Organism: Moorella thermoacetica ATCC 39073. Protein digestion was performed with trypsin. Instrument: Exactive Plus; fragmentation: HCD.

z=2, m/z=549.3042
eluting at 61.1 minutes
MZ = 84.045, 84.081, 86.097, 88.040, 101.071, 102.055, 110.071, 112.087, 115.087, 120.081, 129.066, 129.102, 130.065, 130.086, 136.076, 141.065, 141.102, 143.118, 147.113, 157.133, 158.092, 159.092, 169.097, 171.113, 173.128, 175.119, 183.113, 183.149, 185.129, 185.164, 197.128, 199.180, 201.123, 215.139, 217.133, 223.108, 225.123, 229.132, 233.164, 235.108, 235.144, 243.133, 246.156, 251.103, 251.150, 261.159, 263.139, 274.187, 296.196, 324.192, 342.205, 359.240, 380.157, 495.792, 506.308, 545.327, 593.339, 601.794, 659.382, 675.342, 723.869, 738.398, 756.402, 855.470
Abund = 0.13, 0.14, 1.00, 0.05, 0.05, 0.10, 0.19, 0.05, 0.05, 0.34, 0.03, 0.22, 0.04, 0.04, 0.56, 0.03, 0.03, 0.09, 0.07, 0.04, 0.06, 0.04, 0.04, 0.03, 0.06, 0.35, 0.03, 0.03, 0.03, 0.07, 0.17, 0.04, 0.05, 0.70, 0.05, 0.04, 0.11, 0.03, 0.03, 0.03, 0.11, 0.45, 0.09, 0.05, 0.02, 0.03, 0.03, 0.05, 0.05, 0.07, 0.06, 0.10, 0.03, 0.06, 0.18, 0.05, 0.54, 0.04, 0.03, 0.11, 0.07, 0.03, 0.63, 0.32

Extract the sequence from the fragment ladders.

Precursor (2+) at m/z 549.3042: neutral mass 1096.594 Da.

y series, reading in from the C-terminus, initial value water plus a proton (19.018):
y1 175.119: +156.101 = R
y2 246.156: +71.037 = A
y3 359.240: +113.084 = L/I
y4 506.308: +147.068 = F
y5 593.339: +87.031 = S
y6 756.402: +163.063 = Y
y7 855.470: +99.068 = V
Beyond the last y ion, up to the whole peptide (MH+): 242.13 = maybe E + L/I, or K + N; order not shown

b ions read from the N-terminal end; the starting point is a proton (1.007):
b2 243.133: +242.126 = maybe E + L/I, or K + N; order not shown
b3 342.205: +99.072 = V

Result: [gap 242.126]VYSFLAR, incomplete where a mass is shown. Any L could be I.

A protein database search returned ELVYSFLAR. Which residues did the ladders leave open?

242.126 = EL (calculated 242.127)
Whole peptide: calculated 1096.592 Da, measured 1096.594.

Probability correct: 0.99
Identified fragments:
y1 175.119
y2 246.156
y3 359.240
y4 506.308
y5 593.339
y6 756.402
y7 855.470
b2 243.133
b3 342.205
y1-NH3 158.092
y2-NH3 229.132
y6-H2O 738.398
b2-H2O 225.123
b3-H2O 324.192
a1 102.055
a2 215.139
internal-LA-CO 157.133
internal-LA 185.129
internal-YS-CO 223.108
internal-FL-CO 233.164
internal-SF 235.108
internal-VY-CO 235.144
internal-YS 251.103
internal-FL 261.159
internal-VY 263.139
E-H2O immonium 84.045
L/I immonium 86.097
R-NH3 immonium 112.087
F immonium 120.081
Y immonium 136.076